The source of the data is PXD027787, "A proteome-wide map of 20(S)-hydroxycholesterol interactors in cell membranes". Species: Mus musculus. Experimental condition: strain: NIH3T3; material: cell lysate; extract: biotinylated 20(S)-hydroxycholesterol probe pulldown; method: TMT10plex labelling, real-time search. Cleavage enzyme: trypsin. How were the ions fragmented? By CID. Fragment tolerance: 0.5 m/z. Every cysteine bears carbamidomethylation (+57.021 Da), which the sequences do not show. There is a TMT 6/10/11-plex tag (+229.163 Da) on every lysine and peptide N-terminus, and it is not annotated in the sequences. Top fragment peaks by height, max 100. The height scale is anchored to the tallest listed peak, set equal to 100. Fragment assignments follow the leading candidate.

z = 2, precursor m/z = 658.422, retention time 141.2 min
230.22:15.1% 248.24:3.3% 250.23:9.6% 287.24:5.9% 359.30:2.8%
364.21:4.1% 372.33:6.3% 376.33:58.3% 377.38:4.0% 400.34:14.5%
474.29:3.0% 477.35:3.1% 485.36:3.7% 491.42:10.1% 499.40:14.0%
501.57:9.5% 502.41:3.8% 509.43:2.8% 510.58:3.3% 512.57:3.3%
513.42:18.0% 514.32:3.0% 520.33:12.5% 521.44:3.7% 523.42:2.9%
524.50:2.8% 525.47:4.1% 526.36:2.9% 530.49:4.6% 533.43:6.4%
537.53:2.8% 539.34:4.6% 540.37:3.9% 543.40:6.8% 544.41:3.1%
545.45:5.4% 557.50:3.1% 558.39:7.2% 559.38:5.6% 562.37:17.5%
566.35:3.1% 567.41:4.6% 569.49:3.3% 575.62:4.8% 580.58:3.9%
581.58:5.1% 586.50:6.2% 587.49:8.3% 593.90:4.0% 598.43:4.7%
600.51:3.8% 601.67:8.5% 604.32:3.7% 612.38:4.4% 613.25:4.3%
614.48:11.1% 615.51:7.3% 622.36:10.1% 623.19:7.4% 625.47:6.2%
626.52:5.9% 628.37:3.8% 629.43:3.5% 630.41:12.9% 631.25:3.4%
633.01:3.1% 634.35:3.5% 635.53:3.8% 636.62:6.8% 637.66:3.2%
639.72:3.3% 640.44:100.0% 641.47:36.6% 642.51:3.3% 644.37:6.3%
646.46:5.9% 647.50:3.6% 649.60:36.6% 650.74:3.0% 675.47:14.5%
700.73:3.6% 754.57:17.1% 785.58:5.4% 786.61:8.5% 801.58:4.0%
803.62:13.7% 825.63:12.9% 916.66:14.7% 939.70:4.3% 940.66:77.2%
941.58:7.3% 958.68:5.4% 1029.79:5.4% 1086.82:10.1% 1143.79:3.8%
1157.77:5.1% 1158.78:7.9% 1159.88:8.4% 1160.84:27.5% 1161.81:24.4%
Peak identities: y1 +K (376.33) | y2 +D (491.42) | y3 +A (562.37) | y4 +L (675.47) | y5 +Q (803.62) | y6 +L (916.66) | y7 +L (1029.79) | b1 +G (287.24) | b2 +L (400.34) | b3 +L (513.42) | b5 +QL (754.57) | b6 +A (825.63) | b7 +D (940.66) | y1-NH3 (359.30) | y2-NH3 (474.29) | y5-H2O (785.58) | y5-NH3 (786.61) | a2 (372.33) | a3 (485.36) | prec-H2O++ (649.60) | y1 M+1 (377.38) | b3 M+1 (514.32) | b7 M+1 (941.58)
Suggested sequence: GLLQLADK
Probability: 0.99
Close rivals: none close
Chemical formula: C54[13C]8H108N12[15N]2O16 | Intensity explained: 38% | Bond coverage: 7 of 7 | Protein: Magnesium transporter NIPA3 (Nipal1, Q8BMW7) | Location: 92-99 | Organism: Mus musculus | Precursor neutral mass: 1314.829 Da | Residues the ladder does not order: none